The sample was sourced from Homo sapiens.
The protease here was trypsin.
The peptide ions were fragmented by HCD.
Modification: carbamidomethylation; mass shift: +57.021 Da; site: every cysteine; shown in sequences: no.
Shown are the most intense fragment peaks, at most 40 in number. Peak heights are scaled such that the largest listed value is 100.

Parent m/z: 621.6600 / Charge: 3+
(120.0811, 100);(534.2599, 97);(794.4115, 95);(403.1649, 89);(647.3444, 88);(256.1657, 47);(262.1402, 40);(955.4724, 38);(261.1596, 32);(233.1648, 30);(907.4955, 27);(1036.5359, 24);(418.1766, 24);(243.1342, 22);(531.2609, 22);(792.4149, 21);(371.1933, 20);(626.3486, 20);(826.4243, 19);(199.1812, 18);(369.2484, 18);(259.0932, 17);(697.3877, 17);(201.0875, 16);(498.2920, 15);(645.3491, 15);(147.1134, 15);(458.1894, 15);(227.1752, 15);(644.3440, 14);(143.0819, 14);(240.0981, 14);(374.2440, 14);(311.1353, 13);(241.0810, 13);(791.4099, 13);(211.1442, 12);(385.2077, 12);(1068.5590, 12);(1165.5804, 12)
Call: AAILEQAEELFLLCDK
Certainty: very strong, 99%
Modifications: only the fixed ones
Formula: C83H135N19O27S
Calculated monoisotopic mass: 1861.9496 Da
Cleavages seen: 11 of 15
Protein: EF-hand calcium-binding domain-containing protein 4A (CRACR2B, Q8N4Y2)
Measured neutral mass: 1861.958 Da
Order not fixed by the main ion series: F11-C14
Peak assignments: imm. F at 120.0811, b(3) at 256.1657, y(2) at 262.1402, b(9) at 955.4724, int LEQ at 371.1933, b(6) at 626.3486, b(8) at 826.4243, b(4) at 369.2484, b(7) at 697.3877, b(5) at 498.2920, y(1) at 147.1134, int EQAE at 458.1894, b(2) at 143.0819, int LFL at 374.2440, b(10) at 1068.5590